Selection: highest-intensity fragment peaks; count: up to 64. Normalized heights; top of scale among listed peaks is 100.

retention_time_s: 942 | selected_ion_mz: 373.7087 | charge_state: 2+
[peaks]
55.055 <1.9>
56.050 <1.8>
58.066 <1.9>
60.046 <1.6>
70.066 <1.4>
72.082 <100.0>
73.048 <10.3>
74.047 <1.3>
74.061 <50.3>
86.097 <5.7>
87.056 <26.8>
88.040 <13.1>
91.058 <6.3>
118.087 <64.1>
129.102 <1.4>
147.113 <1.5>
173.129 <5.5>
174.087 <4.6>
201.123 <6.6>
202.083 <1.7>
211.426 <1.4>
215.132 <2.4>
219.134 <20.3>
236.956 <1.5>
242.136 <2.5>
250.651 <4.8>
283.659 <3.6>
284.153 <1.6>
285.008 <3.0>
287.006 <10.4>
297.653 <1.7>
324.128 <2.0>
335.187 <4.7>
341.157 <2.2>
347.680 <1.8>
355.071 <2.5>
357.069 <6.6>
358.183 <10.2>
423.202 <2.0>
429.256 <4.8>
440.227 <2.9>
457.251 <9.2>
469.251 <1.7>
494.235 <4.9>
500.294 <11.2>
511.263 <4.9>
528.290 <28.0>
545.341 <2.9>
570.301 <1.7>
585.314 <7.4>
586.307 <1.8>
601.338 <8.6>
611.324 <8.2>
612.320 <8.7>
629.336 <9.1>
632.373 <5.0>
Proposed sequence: NSRVATV
P(correct): 90%
Elemental formula: C30H55N11O11; Calculated monoisotopic mass: 745.4083 Da; Error: -7.2 ppm; Bonds covered: 6 of 6; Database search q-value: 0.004; Taxon: Sus scrofa; Termini: one end was not made by the enzyme; Stretches of unproven order: none
Peak annotations:
60.046  imm(S)
72.082  imm(V)
74.061  imm(T)
87.056  a1
118.087  y1
174.087  a2
201.123  y2-H2O
202.083  b2
219.134  y2
341.157  b3-NH3
358.183  b3
429.256  a4
440.227  b4-NH3
457.251  b4
500.294  a5
511.263  b5-NH3
528.290  b5
545.341  y5
601.338  a6
611.324  b6-H2O
629.336  b6
632.373  y6

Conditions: Biological source: Mus musculus. Experimental condition: strain: Sf9 cells; material: purified protein from culture medium (gel band); genotype: expression of mouse Gm11437-FLAG-His; extract: in-gel digestion. The protease used was chymotrypsin. Spectrometer: Q Exactive.